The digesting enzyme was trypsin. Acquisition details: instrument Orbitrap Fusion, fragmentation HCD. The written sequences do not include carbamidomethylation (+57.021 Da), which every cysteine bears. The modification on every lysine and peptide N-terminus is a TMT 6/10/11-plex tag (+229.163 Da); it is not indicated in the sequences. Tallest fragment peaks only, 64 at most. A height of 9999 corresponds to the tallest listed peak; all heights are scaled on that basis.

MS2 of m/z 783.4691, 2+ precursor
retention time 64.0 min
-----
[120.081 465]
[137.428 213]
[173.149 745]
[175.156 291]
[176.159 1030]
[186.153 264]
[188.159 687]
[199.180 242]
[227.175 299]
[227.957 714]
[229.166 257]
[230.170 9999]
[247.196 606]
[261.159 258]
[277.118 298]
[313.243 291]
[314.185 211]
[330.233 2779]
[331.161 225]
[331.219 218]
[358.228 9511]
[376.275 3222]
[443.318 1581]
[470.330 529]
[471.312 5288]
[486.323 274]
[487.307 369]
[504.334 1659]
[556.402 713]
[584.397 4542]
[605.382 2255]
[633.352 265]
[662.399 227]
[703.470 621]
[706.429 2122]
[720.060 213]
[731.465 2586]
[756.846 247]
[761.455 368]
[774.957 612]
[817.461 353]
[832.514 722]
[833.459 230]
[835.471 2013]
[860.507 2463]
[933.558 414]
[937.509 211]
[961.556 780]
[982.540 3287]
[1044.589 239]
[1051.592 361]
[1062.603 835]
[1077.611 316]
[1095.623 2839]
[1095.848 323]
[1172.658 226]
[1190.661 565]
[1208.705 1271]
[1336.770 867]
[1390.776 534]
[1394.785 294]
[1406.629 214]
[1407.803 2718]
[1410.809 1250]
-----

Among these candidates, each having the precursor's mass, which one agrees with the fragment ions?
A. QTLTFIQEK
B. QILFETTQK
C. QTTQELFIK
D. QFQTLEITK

The answer is B.

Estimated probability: 99%
Ions assigned: 230.170 = tag ion, 358.228 = b1, 471.312 = b2, 584.397 = b3, 982.540 = y6, 376.275 = y1, 1095.623 = y7, 330.233 = a1, 731.465 = b4, 860.507 = b5, 605.382 = y3, 706.429 = y4, 835.471 = y5, 504.334 = y2, 443.318 = a2, 1208.705 = y8, 1062.603 = b7, 961.556 = b6, 832.514 = a5, 556.402 = a3, 703.470 = a4, 774.957 = p-NH3(2+), 1190.661 = b8, 120.081 = immonium F, 933.558 = a6, 487.307 = y2-NH3, 817.461 = y5-H2O, 1077.611 = y7-H2O, 227.175 = internal IL, 277.118 = internal FE, 486.323 = y2-H2O, 261.159 = internal LF, 199.180 = internal IL-CO, 1044.589 = b7-H2O, 1172.658 = b8-H2O, 331.161 = internal TTQ